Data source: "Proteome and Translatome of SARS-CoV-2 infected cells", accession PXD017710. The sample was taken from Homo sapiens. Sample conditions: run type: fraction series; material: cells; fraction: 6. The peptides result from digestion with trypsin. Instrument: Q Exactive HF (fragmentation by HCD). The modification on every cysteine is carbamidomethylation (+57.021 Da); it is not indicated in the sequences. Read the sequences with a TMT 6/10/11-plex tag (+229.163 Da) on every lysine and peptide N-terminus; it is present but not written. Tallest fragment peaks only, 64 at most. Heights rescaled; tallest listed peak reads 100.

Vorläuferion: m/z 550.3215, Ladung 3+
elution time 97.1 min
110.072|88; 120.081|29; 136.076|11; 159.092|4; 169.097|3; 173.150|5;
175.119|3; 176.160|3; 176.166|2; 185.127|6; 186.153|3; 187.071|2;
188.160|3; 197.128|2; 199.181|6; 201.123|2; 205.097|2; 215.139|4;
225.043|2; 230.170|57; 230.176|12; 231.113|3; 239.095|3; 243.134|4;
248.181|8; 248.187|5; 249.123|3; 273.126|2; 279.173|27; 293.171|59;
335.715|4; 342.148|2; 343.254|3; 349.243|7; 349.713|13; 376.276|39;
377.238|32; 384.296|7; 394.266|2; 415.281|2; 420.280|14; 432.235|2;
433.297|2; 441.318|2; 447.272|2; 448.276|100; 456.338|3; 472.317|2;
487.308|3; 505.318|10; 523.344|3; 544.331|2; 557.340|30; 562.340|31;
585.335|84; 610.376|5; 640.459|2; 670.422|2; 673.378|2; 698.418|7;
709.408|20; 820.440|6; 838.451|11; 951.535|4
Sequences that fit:
1) FAHLLEFGEK [almost certain, 99%]
Chemical formula: C73[13C]8H123N15[15N]2O19
Error: +2.2 ppm
Backbone bonds with an ion: 9 of 9
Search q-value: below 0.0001
Protein: Transcription factor IIIB 90 kDa subunit (BRF1, Q92994)
Position in protein: 190-199
Protein's organism: Homo sapiens
Observed mass: 1647.943 Da
Assignments: 376.276 y1 | 505.318 y2 | 562.340 y3 | 709.408 y4 | 838.451 y5 | 951.535 y6 | 377.238 b1 | 448.276 b2 | 585.335 b3 | 293.171 b3^2 | 698.418 b4 | 349.713 b4^2 | 487.308 y2-18 | 544.331 y3-18 | 820.440 y5-18 | 349.243 a1 | 420.280 a2 | 557.340 a3 | 670.422 a4 | 187.071 int GE | 205.097 int FG | 215.139 int LE-28 | 243.134 int LE | 110.072 H immonium | 120.081 F immonium | 230.170 cleaved tag